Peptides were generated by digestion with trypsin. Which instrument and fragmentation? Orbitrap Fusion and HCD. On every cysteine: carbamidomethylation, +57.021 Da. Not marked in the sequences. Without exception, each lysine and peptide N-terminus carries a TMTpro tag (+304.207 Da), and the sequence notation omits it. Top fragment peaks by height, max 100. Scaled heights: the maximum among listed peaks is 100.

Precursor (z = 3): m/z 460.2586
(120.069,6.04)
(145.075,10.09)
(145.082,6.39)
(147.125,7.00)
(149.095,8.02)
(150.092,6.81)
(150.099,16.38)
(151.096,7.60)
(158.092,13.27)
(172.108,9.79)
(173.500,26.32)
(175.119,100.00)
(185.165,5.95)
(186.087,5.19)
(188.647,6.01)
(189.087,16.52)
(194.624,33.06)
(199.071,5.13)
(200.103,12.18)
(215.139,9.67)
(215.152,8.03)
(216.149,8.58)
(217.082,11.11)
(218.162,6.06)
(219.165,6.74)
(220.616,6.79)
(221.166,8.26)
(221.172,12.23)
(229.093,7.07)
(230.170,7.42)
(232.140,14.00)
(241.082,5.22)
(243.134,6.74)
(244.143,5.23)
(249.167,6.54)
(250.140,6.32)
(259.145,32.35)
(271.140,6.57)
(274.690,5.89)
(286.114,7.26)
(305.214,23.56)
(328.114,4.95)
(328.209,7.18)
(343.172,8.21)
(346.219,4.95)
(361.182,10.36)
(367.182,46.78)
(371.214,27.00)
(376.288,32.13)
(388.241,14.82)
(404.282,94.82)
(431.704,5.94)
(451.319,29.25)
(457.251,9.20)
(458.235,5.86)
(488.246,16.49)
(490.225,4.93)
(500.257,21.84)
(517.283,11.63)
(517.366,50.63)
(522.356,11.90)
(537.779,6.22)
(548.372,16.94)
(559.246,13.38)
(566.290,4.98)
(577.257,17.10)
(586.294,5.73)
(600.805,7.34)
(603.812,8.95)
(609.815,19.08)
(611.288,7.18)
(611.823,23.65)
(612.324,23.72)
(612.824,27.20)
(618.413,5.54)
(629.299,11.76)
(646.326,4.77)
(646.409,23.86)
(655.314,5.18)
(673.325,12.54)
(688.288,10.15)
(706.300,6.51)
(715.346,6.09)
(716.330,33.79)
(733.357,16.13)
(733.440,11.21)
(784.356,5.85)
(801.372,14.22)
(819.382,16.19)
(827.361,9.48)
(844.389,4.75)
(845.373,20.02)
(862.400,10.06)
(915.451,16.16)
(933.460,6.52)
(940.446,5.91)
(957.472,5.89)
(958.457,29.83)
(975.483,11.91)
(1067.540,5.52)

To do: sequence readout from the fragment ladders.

Precursor m/z = 460.2586, charge = 3+, neutral mass = 1377.754 Da.

In the y series, reading runs from the C-terminus and begins at water plus a proton (19.018):
y1 175.119: +156.101 = R
y3 388.241: +213.122 = a gap that may be G + R, or N + V (this step gives no order)
y4 517.283: +129.042 = E
y5 646.326: +129.043 = E
y6 733.357: +87.031 = S
y7 862.400: +129.043 = E
y8 975.483: +113.083 = L/I
Whole peptide (MH+) minus the last y ion: 403.28 = V with the terminal +304.21

b ladder as read from the N-terminus, with a proton (1.007) as the base:
b1 404.282: +403.275 = V with the terminal +304.21
b2 517.366: +113.084 = L/I
b3 646.409: +129.043 = E
b4 733.440: +87.031 = S

Partial sequence: VLESEE{213.122}R. Read L as L or I.

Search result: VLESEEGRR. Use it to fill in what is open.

213.122 = GR (calculated 213.123)
The whole peptide comes to 1377.754 Da, against 1377.754 measured.

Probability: 0.99
Ion assignments:
158.092	y1-NH3
175.119	y1
189.087	int ES-CO
194.624	y3^2
199.071	int ES-H2O
215.139	int LE-CO
217.082	int ES
243.134	int LE
250.140	y4-H2O^2
259.145	y4^2
305.214	tag ion
343.172	int EGR
367.182	y6^2
371.214	y3-NH3
376.288	a1
388.241	y3
404.282	b1
431.704	y7^2
488.246	y8^2
500.257	y4-NH3
517.283	y4
517.366	b2
618.413	a3
629.299	y5-NH3
646.326	y5
646.409	b3
715.346	y6-H2O
716.330	y6-NH3
733.357	y6
733.440	b4
844.389	y7-H2O
845.373	y7-NH3
862.400	y7
957.472	y8-H2O
958.457	y8-NH3
975.483	y8